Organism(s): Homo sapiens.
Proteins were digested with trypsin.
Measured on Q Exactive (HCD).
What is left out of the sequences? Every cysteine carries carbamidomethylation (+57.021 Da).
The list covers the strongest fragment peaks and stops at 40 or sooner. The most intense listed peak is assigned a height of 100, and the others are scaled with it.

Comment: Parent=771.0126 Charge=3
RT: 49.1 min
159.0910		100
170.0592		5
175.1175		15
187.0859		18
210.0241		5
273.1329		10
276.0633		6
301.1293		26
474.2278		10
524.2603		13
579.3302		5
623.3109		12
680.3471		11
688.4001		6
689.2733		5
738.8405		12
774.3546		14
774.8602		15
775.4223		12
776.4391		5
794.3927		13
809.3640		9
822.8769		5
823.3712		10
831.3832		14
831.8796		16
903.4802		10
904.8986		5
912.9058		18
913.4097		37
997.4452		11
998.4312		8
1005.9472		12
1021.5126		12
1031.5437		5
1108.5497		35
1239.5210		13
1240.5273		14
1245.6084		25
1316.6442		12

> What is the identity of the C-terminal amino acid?
Residue: arginine (R).

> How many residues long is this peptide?
19 residues.

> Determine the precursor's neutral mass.
It is 2310.016 Da, since (m/z − 1.00728) × 3 gives that value.

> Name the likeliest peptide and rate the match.
GGWWYNACAHSNLNGVWYR
How sure: near certain, 99%
Close rivals: none found

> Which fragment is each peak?
  159.0910 imm(W)
  175.1175 y1
  273.1329 a3
  301.1293 b3
  524.2603 y3
  623.3109 y10++
  680.3471 y5
  738.8405 y12++
  774.3546 y13++
  774.8602 y13++ isotope
  794.3927 y6
  822.8769 y14-NH3++
  831.3832 y14++
  831.8796 y14++ isotope
  912.9058 y15++
  913.4097 y15++ isotope
  997.4452 y16-NH3++
  1005.9472 y16++
  1021.5126 y8
  1108.5497 y9
  1245.6084 y10
  1316.6442 y11

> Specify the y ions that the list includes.
y1, y3, y5, y6, y8, y9, y10, y11, y12, y13, y14, y15 and y16.

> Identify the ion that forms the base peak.
The signal at m/z 159.0910 corresponds to imm(W), namely the immonium ion of tryptophan.

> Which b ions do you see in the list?
b3.